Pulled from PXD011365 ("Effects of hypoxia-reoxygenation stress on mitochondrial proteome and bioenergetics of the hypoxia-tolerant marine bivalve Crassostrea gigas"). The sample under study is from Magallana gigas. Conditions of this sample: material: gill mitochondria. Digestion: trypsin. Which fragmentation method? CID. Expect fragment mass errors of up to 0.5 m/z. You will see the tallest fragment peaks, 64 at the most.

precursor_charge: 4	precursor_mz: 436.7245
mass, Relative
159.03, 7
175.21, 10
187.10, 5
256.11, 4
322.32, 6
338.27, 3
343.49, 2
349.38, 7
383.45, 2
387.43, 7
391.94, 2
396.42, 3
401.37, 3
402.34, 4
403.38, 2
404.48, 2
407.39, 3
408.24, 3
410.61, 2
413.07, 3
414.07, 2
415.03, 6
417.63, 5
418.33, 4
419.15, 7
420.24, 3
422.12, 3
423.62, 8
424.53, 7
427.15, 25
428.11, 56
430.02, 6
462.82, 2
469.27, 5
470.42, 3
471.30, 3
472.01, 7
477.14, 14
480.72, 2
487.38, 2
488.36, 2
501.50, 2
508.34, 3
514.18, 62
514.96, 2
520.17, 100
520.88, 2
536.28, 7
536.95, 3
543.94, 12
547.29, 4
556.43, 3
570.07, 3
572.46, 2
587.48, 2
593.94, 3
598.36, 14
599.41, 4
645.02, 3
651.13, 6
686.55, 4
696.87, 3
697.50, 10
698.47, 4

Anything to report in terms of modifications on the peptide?
None to report.

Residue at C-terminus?
It is lysine (K).

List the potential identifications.
DAEKGGDEENTKPLLK
Estimated probability: 99%

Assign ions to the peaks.
598.36 y5 | 477.14 y13^3 | 520.17 y14^3 | 543.94 y15^3 | 427.15 b4-NH3 | 514.18 b10-H2O^2 or y14-H2O^3 | 599.41 y5+i